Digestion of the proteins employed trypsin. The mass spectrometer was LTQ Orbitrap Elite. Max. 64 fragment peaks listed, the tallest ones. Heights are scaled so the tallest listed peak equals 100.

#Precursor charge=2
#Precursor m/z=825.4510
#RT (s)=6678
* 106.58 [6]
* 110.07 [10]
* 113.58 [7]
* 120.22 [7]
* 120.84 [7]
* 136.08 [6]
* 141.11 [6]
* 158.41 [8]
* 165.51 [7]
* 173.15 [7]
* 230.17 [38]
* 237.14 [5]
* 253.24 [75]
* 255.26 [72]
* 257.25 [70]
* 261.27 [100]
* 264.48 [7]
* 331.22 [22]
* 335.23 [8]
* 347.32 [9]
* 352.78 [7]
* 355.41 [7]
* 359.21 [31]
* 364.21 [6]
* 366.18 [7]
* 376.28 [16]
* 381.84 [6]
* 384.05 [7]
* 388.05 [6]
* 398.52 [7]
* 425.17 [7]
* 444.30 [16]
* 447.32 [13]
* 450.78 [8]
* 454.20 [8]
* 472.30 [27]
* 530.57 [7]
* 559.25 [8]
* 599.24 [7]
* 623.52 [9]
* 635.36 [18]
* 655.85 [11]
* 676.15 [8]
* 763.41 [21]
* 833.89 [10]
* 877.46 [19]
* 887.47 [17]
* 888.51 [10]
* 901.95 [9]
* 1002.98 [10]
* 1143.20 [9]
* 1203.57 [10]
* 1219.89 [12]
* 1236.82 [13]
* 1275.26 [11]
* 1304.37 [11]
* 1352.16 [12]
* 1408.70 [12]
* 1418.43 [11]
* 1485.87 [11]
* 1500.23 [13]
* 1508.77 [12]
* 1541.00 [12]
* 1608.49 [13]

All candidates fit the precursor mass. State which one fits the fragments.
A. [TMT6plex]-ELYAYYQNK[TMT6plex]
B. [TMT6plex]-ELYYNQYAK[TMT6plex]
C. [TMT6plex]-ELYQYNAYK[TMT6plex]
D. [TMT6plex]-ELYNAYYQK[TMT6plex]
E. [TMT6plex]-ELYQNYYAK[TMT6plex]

E. b and y ions matched: 4 for A, 6 for B, 6 for C, 4 for D and 9 for E.

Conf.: 99%
Matched peaks: imm(Y) at 136.08, intact tag at 230.17, a1 at 331.22, b1 at 359.21, y1 at 376.28, a2 at 444.30, y2 at 447.32, b2 at 472.30, b3 at 635.36, b4 at 763.41, b5 at 877.46, y5 at 887.47, b7 at 1203.57